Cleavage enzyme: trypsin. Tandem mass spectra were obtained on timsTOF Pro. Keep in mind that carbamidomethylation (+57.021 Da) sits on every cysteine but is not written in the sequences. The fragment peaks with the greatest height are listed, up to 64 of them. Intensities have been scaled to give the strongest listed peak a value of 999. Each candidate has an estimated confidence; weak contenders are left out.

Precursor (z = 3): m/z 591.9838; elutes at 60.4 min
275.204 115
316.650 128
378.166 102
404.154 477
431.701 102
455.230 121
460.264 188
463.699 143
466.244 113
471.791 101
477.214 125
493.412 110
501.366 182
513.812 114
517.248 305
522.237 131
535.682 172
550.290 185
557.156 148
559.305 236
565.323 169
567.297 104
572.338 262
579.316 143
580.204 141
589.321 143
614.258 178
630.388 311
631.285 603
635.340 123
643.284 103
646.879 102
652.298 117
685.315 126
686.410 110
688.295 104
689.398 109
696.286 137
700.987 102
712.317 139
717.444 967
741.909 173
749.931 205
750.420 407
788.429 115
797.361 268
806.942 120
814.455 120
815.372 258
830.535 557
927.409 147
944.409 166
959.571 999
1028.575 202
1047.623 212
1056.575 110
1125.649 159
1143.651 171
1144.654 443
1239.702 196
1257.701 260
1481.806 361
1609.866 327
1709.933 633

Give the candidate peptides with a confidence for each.
M[Oxidation]QQLNPSEISEILKK
Assignment confidence: confident, 99%

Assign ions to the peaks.
275.204  y(2)
501.366  y(4)
717.444  y(6)
830.535  y(7)
959.571  y(8)
1143.651  y(10)
572.338  y(10)²⁺
1257.701  y(11)
749.931  y(13)²⁺
404.154  b(3)
517.248  b(4)
631.285  b(5)
815.372  b(7)
944.409  b(8)
1125.649  y(10)-H2O
1239.702  y(11)-H2O
1481.806  y(13)-NH3
1609.866  y(14)-NH3
614.258  b(5)-NH3
797.361  b(7)-H2O

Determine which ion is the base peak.
m/z 959.571: y(8), the last 8 residues (EISEILKK), charge 1+.

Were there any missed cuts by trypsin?
Yes: after K14 (1 in all).